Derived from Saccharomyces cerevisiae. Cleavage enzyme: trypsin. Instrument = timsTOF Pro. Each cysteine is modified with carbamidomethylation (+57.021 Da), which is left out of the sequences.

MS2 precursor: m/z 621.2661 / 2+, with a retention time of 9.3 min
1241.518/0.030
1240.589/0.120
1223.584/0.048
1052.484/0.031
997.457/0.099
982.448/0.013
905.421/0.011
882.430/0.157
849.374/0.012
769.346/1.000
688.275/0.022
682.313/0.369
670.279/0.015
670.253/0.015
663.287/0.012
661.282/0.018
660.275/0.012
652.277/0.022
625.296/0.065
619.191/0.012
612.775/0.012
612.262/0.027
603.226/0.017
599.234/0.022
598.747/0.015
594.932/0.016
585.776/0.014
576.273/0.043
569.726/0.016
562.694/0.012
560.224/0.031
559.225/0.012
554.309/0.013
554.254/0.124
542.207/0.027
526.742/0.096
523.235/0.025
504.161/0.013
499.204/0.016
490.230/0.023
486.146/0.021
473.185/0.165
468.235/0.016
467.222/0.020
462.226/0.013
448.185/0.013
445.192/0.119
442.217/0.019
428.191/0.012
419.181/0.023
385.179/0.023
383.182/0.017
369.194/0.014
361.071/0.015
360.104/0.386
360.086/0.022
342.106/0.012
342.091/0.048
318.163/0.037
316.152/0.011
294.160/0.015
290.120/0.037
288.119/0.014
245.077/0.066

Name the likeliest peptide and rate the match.
1. DEDISGASYER 0.99

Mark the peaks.
769.346 y_7, 360.104 b_3, 682.313 y_6, 473.185 b_4, 882.430 y_8, 554.254 y_4, 445.192 a_4, 997.457 y_9, 245.077 b_2, 625.296 y_5, 342.091 b_3-H2O, 560.224 b_5, 1241.518 precursor, 612.262 precursor-H2O^2, 542.207 b_5-H2O, 385.179 y_7^2, 490.230 y_9-H2O^2, 688.275 b_7, 599.234 b_6-H2O, 467.222 y_3, 670.279 b_7-H2O, 316.152 int. DIS